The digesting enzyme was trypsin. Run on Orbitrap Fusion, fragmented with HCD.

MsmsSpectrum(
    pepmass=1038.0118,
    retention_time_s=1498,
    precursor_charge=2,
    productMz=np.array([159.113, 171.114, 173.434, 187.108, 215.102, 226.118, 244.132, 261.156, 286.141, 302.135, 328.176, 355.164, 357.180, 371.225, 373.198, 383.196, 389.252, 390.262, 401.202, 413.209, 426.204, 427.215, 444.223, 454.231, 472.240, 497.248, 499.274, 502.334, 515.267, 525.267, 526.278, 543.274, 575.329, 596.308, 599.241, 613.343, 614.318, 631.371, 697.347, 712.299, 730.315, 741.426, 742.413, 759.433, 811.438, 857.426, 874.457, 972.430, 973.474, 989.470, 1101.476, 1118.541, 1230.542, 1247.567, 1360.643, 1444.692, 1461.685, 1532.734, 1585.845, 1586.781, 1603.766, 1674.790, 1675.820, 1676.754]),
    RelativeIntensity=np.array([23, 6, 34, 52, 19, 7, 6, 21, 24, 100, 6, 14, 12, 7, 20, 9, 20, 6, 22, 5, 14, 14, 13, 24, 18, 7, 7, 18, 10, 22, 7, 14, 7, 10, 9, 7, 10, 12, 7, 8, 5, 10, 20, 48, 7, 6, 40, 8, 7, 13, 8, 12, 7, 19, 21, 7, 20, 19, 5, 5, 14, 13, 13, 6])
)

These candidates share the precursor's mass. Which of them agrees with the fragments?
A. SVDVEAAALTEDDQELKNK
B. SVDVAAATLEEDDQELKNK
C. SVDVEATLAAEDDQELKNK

Selected: B, SVDVAAATLEEDDQELKNK. A count of matched b and y ions gives 12 for A, 20 for B and 12 for C.

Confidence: 99%
Peak identities: 261.156 -> y2; 389.252 -> y3; 502.334 -> y4; 631.371 -> y5; 759.433 -> y6; 874.457 -> y7; 989.470 -> y8; 1118.541 -> y9; 1247.567 -> y10; 1360.643 -> y11; 1461.685 -> y12; 1532.734 -> y13; 1603.766 -> y14; 1674.790 -> y15; 187.108 -> b2; 302.135 -> b3; 401.202 -> b4; 472.240 -> b5; 543.274 -> b6; 614.318 -> b7; 244.132 -> y2-NH3; 741.426 -> y6-H2O; 742.413 -> y6-NH3; 857.426 -> y7-NH3; 1230.542 -> y10-NH3; 1444.692 -> y12-NH3; 1586.781 -> y14-NH3; 383.196 -> b4-H2O; 454.231 -> b5-H2O; 525.267 -> b6-H2O; 596.308 -> b7-H2O; 697.347 -> b8-H2O; 159.113 -> a2; 215.102 -> internal VD; 286.141 -> internal DVA; 371.225 -> internal ELK